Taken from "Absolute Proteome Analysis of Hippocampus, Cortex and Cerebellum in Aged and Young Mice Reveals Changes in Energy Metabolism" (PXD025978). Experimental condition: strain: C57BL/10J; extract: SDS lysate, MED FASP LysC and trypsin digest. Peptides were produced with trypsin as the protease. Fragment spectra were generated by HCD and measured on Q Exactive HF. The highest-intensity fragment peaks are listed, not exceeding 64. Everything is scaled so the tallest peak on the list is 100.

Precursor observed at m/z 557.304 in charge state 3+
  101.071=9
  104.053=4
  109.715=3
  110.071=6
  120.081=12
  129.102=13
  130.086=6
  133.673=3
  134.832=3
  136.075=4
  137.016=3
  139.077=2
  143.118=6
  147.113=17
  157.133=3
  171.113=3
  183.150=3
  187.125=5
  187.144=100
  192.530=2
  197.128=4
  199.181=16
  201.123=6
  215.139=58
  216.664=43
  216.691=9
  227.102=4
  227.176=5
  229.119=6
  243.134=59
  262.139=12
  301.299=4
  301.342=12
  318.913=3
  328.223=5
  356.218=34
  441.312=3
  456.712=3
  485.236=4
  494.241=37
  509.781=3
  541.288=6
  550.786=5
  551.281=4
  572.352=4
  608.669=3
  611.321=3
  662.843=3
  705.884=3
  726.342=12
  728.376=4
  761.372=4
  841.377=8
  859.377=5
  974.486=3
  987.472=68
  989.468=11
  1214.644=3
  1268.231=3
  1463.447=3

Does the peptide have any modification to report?
Yes, deamidation on N12.

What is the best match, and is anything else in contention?
TLLELIPELRDN[Deamidated]DK
How sure: high, 95%

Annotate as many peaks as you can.
- 129.102: y1-H2O
- 130.086: y1-NH3
- 147.113: y1
- 187.144: a2
- 197.128: b2-H2O
- 199.181: internal-LL-CO
- 215.139: b2
- 227.102: internal-PE
- 227.176: internal-LL
- 243.134: internal-LE
- 262.139: y2
- 328.223: b3
- 356.218: internal-LLE
- 485.236: y8-H2O(2+)
- 494.241: y8(2+)
- 550.786: y9(2+)
- 662.843: y11-H2O(2+)
- 726.342: internal-PELRDN[Deamidated]
- 761.372: y6
- 987.472: y8